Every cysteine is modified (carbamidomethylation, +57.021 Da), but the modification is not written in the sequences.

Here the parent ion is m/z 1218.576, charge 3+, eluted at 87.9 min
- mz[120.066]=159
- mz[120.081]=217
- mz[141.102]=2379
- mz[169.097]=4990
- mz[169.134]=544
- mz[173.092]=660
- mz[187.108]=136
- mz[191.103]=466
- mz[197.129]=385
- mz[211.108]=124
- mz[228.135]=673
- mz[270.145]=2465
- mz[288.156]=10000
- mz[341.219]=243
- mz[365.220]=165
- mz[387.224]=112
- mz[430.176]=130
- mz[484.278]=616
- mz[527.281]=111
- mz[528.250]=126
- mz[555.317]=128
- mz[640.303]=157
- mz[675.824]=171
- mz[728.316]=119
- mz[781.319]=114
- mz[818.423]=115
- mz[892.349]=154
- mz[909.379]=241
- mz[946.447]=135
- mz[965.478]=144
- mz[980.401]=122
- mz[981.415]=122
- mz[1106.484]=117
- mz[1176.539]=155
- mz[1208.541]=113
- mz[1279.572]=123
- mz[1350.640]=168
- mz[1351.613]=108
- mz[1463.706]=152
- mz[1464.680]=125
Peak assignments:
* 120.066 = y1
* 191.103 = y2
* 288.156 = y3
* 387.224 = y4
* 484.278 = y5
* 555.317 = y6
* 946.447 = y9
* 228.135 = b2
* 341.219 = b3
* 527.281 = b5
* 965.478 = b8
* 640.303 = b11^2
* 1350.640 = b12
* 675.824 = b12^2
* 1463.706 = b13
* 173.092 = y2-18
* 270.145 = y3-18
* 211.108 = b2-17
* 141.102 = int AP-28
* 169.097 = int AP
* 169.134 = int PV-28
* 197.129 = int PV
* 365.220 = int APVP
* 120.081 = F immonium
Peptide matches: {"VQLADKYM(ox)NEAALGDANADAIAQGNFFEDAPVPAT": "90%"}
Mods: oxidation on M8
Calculated mass: 3652.6992 Da
Explained intensity: 92%
Cleavages seen: 14 of 34
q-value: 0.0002
Organism: Marchantia polymorpha
Order not fixed by the main ion series: V1-Q2, A4-D5, K6-M8, N9-A11, G14-F26, F27-D29

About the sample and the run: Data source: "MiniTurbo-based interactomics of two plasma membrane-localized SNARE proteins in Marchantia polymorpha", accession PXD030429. organism=Marchantia polymorpha. Cleavage enzyme: trypsin. These are HCD spectra acquired on Q Exactive.